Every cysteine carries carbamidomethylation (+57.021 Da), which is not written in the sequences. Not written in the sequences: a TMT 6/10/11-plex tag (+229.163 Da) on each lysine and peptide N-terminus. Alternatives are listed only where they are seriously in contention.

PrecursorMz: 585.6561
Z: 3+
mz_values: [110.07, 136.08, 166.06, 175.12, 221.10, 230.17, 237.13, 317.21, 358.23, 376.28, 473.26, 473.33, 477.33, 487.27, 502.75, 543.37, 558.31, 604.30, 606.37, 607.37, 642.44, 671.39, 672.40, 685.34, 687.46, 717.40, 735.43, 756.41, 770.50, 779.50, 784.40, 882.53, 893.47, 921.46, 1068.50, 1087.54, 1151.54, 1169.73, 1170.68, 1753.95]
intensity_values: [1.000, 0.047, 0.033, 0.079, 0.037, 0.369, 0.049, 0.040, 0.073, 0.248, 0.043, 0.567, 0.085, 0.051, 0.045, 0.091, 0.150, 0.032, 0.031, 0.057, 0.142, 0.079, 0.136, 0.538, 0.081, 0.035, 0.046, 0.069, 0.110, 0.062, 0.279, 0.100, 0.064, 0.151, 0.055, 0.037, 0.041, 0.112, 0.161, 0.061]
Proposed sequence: GEGPDVHM(ox)TLPK - almost certain
Chemical formula: C71[13C]8H129N17[15N]2O23S
Calculated monoisotopic mass: 1753.9439 Da
Matched intensity: 67%
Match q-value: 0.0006
Taxon: Homo sapiens
Order taken from the database: G1-G3, P4-D5, T9-L10
Annotation: 376.28 y1 | 473.33 y2 | 687.46 y4 | 473.26 b3 | 685.34 b5 | 784.40 b6 | 921.46 b7 | 1068.50 b8 | 770.50 y5-CH4SO | 1151.54 b9-H2O | 756.41 a6 | 893.47 a7 | 237.13 int(VH) | 110.07 imm. H | 230.17 whole tag

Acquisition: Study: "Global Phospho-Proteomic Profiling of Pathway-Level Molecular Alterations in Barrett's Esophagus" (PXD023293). In terms of species, the sample is from Homo sapiens. Recorded for this sample: material: esophageal biopsy; multiplexed: Barrett's esophagus, paired adjacent normal and non-Barrett's control biopsies. Digestion: trypsin. Instrument: Q Exactive HF-X. These are deconvoluted peaks, so an ion of higher charge, the precursor included, can appear at its 1+ m/z.